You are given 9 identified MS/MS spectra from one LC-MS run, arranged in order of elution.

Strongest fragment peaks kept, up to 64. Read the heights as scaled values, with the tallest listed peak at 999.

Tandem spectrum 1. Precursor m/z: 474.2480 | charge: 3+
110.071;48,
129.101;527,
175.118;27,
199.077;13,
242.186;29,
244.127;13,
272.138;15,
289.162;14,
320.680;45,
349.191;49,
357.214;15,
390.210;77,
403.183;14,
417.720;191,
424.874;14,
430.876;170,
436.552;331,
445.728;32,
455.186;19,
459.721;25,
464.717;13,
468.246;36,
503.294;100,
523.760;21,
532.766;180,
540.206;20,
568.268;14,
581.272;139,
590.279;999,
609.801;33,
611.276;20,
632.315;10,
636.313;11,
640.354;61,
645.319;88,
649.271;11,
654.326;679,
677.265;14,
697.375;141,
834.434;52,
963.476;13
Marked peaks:
ion	m/z
y1 +R	175.118
y2 +N	289.162
y3 +T	390.210
y4 +L	503.294
y5 +H	640.354
y5++	320.680
y6 +G	697.375
y6++	349.191
y7 +H	834.434
y7++	417.720
y8 +E	963.476
y9++ +T	532.766
y10++ +D	590.279
y11++ +K	654.326
y11+++	436.552
b2 +IK	242.186
b3 +D	357.214
b8++	459.721
y2-NH3	272.138
y9-H2O++	523.760
y10-H2O++	581.272
y11-H2O++	645.319
p-H2O+++	468.246
internal KD	244.127
immonium H	110.071
Ranking:
#1 IKDTEHGHLTNR (secure)
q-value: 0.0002
Order taken from the database: none

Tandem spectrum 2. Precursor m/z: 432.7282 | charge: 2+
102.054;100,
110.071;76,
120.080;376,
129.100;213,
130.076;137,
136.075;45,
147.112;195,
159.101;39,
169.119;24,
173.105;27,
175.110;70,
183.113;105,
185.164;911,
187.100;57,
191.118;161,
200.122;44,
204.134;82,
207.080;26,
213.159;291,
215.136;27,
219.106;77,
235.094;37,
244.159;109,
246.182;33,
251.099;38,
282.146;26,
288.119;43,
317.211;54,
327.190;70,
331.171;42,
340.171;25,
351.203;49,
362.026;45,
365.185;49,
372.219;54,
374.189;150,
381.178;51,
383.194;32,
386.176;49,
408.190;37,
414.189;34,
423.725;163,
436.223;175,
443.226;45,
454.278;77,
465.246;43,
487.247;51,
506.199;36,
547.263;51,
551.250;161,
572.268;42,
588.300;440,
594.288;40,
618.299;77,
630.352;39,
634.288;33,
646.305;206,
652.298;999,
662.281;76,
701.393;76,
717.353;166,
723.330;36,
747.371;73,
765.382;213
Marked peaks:
ion	m/z
y1 +K	147.112
y3 +M[Oxidation]A	365.185
y4 +A	436.223
y5 +D	551.250
y6 +T	652.298
y7 +L	765.382
y7++	383.194
b2 +VL	213.159
y5-CH4SO	487.247
y6-CH4SO	588.300
y6-H2O	634.288
y7-H2O	747.371
y7-H2O++	374.189
a2	185.164
p-H2O++	423.725
internal TDA	288.119
Ranking:
#1 VLTDAM[Oxidation]AK (secure)
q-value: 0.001
Species: Heligmosomoides polygyrus
Order taken from the database: M6-A7

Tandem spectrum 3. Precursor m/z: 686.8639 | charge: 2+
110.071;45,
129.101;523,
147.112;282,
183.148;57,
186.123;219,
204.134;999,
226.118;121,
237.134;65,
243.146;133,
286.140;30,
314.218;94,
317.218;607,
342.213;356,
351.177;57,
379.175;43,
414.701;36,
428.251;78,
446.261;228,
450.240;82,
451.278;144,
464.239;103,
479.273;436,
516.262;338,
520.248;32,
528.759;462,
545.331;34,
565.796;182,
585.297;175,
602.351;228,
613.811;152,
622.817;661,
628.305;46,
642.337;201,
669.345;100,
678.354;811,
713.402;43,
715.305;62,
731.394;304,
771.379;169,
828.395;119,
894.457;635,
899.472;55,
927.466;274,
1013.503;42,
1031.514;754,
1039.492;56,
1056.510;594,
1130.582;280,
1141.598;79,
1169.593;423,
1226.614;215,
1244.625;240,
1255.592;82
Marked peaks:
ion	m/z
y1 +K	147.112
y2 +G	204.134
y3 +L	317.218
y4 +E	446.261
y5 +V	545.331
y6 +G	602.351
y7 +E	731.394
y8 +Y	894.457
y9 +H	1031.514
y9++	516.262
y10 +V	1130.582
y10++	565.796
y11 +N	1244.625
y11++	622.817
b2 +KN	243.146
b3 +V	342.213
b4 +H	479.273
b5 +Y	642.337
b6 +E	771.379
b7 +G	828.395
b7++	414.701
b8 +V	927.466
b8++	464.239
b9 +E	1056.510
b9++	528.759
b10 +L	1169.593
b10++	585.297
b11 +G	1226.614
b11++	613.811
y1-H2O	129.101
y2-H2O	186.123
y4-H2O	428.251
y9-H2O	1013.503
b2-NH3	226.118
b9-NH3	1039.492
b9-NH3++	520.248
a3	314.218
a4	451.278
a8	899.472
a10	1141.598
p-NH3++	678.354
internal VH	237.134
internal EGV	286.140
internal NVH	351.177
immonium H	110.071
Ranking:
#1 KNVHYEGVELGK (secure)
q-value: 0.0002
Order taken from the database: none

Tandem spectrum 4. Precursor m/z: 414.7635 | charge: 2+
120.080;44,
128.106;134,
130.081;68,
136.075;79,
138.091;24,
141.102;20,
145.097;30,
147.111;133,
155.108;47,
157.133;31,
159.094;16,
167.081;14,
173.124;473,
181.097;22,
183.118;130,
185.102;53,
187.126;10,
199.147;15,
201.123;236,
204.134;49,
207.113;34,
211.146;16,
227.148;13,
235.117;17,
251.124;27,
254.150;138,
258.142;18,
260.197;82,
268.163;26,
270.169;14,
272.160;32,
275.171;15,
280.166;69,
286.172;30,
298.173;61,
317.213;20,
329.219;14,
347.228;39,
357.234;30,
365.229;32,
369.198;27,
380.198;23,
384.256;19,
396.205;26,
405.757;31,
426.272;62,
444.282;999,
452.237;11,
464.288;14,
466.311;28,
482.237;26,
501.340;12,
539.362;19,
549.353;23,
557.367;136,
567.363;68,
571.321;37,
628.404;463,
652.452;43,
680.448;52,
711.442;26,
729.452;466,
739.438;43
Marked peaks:
ion	m/z
y1 +K	147.111
y2 +L	260.197
y3 +S	347.228
y4 +P	444.282
y5 +I	557.367
y6 +A	628.404
y7 +T	729.452
y7++	365.229
b2 +VT	201.123
b3 +A	272.160
y3-H2O	329.219
y4-H2O	426.272
y7-H2O	711.442
b3-H2O	254.150
b5-H2O	464.288
p-H2O++	405.757
internal IP	211.146
internal IPS-H2O	280.166
internal IPS	298.173
Ranking:
#1 VTAIPSLK (secure)
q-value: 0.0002
Species: Heligmosomoides polygyrus
Order taken from the database: none

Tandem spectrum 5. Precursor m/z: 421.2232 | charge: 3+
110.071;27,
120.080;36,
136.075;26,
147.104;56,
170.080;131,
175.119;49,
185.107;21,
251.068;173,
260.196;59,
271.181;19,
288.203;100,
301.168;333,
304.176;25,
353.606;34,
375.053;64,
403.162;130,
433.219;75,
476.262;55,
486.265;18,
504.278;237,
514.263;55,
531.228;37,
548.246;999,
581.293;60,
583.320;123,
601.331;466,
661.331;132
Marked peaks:
ion	m/z
y1 +R	175.119
y2 +I	288.203
y4 +SE	504.278
y5 +P	601.331
y5++	301.168
b2 +RF	304.176
b3 +E	433.219
b4 +D	548.246
b5 +I	661.331
y4-H2O	486.265
y5-H2O	583.320
immonium F	120.080
Ranking:
#1 RFEDIPSEIR (secure)
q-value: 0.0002
Species: Heligmosomoides polygyrus
Order taken from the database: R1-F2, S7-E8

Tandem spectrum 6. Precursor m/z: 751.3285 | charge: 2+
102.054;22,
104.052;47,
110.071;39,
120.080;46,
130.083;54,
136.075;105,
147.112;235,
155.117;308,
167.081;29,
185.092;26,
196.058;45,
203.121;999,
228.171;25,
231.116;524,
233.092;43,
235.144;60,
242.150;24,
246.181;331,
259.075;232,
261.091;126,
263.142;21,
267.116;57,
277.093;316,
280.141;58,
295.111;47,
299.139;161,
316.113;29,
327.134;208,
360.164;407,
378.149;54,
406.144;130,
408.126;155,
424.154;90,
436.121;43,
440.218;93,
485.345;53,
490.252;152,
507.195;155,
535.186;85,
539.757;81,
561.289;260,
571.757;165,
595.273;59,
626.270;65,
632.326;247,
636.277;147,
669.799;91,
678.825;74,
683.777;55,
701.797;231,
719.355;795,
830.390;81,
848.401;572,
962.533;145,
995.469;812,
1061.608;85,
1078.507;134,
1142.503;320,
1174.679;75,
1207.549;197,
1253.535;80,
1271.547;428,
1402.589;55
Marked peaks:
ion	m/z
y1 +K	147.112
y2 +V	246.181
y4 +ED	490.252
y5 +A	561.289
y6 +A	632.326
y7 +S	719.355
y8 +E	848.401
y9 +F	995.469
y10 +M[Oxidation]	1142.503
y10++	571.757
y11 +E	1271.547
y11++	636.277
y12 +M	1402.589
y12++	701.797
b2 +VM	231.116
b3 +E	360.164
b4 +M[Oxidation]	507.195
y2-H2O	228.171
y8-H2O	830.390
y10-CH4SO	1078.507
y10-CH4SO++	539.757
y11-CH4SO	1207.549
y11-H2O	1253.535
y12-CH4SO++	669.799
a2	203.121
internal ME	261.091
internal M[Oxidation]F-CO	267.116
internal M[Oxidation]F	295.111
internal AED	316.113
internal EM[Oxidation]F-H2O	406.144
internal MEM[Oxidation]	408.126
internal EM[Oxidation]F	424.154
immonium E	102.054
immonium M	104.052
immonium F	120.080
Ranking:
#1 VMEM[Oxidation]FESAAEDVK (secure)
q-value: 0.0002
Species: Heligmosomoides polygyrus
Order taken from the database: E10-D11
Likely also present: YYLVYNEAPIKK (2+), giving b2 327.134, b3 440.218, y4 485.345, y8 962.533, y10 1174.679

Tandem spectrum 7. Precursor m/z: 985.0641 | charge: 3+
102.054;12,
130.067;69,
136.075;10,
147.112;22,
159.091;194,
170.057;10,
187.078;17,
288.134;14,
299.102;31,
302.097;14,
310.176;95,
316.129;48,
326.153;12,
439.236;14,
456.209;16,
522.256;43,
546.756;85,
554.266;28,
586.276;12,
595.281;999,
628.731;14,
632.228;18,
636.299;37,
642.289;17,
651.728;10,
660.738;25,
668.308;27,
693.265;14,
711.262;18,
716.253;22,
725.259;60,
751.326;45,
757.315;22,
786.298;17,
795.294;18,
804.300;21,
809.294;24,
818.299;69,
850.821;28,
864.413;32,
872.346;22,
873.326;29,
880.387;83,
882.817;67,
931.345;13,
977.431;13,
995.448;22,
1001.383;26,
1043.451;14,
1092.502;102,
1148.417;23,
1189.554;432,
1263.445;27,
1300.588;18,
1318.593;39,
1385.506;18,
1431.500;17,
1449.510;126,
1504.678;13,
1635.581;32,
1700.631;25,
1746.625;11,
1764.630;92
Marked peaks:
ion	m/z
y1 +K	147.112
y2 +Y	310.176
y4 +PD	522.256
y5 +N	636.299
y6 +D	751.326
y7 +I	864.413
y8 +M	995.448
y9 +P	1092.502
y9++	546.756
y10 +P	1189.554
y10++	595.281
y11 +E	1318.593
y12 +W	1504.678
b4	456.209
b5 +W	642.289
b6 +D	757.315
b7 +D	872.346
b8 +E	1001.383
b9 +M[Oxidation]	1148.417
b10 +D	1263.445
b10++	632.228
b11++ +G	660.738
b12 +E	1449.510
b12++	725.259
b13 +W	1635.581
b13++	818.299
b14 +E	1764.630
b14++	882.817
b15++ +P	931.345
y8-H2O	977.431
y10-H2O++	586.276
y11-H2O	1300.588
b11-H2O++	651.728
b12-CH4SO	1385.506
b12-H2O	1431.500
b12-H2O++	716.253
b13-H2O++	809.294
b14-CH4SO	1700.631
b14-H2O	1746.625
internal EW-CO	288.134
internal DGE	302.097
internal EW	316.129
internal PPM	326.153
internal PPMI	439.236
internal PPMID	554.266
internal PPMIDN	668.308
immonium E	102.054
immonium Y	136.075
immonium W	159.091
Ranking:
#1 KPDDWDDEM[Oxidation]DGEWEPPMIDNPDYK (secure)
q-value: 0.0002
Species: Heligmosomoides polygyrus
Order taken from the database: K1-D4, P21-D22

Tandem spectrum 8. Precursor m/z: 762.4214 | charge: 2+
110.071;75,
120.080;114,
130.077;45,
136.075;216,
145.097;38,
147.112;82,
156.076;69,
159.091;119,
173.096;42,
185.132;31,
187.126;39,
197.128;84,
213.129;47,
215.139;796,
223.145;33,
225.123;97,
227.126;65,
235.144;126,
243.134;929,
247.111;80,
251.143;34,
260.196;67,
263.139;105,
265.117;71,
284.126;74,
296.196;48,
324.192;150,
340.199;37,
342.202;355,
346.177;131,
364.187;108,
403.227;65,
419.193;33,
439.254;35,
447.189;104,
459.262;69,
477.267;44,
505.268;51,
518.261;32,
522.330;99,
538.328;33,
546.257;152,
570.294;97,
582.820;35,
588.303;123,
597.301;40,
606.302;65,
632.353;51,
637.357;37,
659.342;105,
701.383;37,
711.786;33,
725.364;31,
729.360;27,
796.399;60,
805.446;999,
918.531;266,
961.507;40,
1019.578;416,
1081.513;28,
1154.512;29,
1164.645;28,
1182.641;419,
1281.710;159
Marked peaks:
ion	m/z
y1 +K	147.112
y2 +L	260.196
y4 +YV	522.330
y5 +D	637.357
y7 +PA	805.446
y7++	403.227
y8 +L	918.531
y9 +T	1019.578
y10 +Y	1182.641
y11 +V	1281.710
b2 +EI	243.134
b3 +V	342.202
b4 +Y	505.268
y10-H2O++	582.820
y11-H2O++	632.353
b2-H2O	225.123
b3-H2O	324.192
b5-H2O	588.303
b6-H2O	701.383
a2	215.139
internal VY-CO	235.144
internal VY	263.139
internal YT	265.117
internal PAD	284.126
internal VYT-H2O	346.177
internal VYT	364.187
internal PADY	447.189
internal PADYV	546.257
internal PADYVL	659.342
immonium Y	136.075
Ranking:
#1 EIVYTLPADYVLK (secure)
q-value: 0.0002
Species: Heligmosomoides polygyrus
Order taken from the database: E1-I2, P7-A8, Y10-V11

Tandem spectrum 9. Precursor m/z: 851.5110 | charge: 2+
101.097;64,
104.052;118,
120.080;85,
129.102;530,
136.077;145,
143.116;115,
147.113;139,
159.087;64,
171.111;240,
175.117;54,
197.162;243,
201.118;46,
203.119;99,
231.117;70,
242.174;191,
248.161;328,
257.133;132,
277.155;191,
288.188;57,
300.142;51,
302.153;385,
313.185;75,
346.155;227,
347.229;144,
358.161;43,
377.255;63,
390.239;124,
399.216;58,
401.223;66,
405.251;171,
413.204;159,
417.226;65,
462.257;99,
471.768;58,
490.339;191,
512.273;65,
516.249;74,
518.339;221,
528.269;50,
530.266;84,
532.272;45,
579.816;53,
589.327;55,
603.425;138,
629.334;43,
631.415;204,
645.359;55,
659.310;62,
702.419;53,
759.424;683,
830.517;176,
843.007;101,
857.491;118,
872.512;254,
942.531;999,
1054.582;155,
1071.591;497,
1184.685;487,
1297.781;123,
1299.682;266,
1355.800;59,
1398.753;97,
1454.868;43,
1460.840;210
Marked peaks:
ion	m/z
y1 +K	147.113
y2 +T	248.161
y3 +V	347.229
y4 +D	462.257
y7 +PSL	759.424
y8 +L	872.512
y10 +QA	1071.591
y11 +L	1184.685
y12 +I	1297.781
y13 +Y	1460.840
b3 +KIY	405.251
b4 +I	518.339
b5 +L	631.415
b7 +QA	830.517
b12	1355.800
b13 +V	1454.868
y1-H2O	129.102
y10-NH3	1054.582
a3	377.255
a4	490.339
a5	603.425
p-NH3++	843.007
internal IY	277.155
internal IYI	390.239
internal PSLD	413.204
internal PSLDV	512.273
immonium Y	136.077
Ranking:
#1 KIYILQALPSLDVTK (secure)
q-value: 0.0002
Species: Heligmosomoides polygyrus
Order taken from the database: K1-I2, Q6-A7, P9-L11

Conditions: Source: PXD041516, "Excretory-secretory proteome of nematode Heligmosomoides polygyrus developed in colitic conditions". The origin of the sample is Heligmosomoides polygyrus bakeri. Proteins were subjected to digestion with trypsin. Spectra were acquired on LTQ Orbitrap Elite.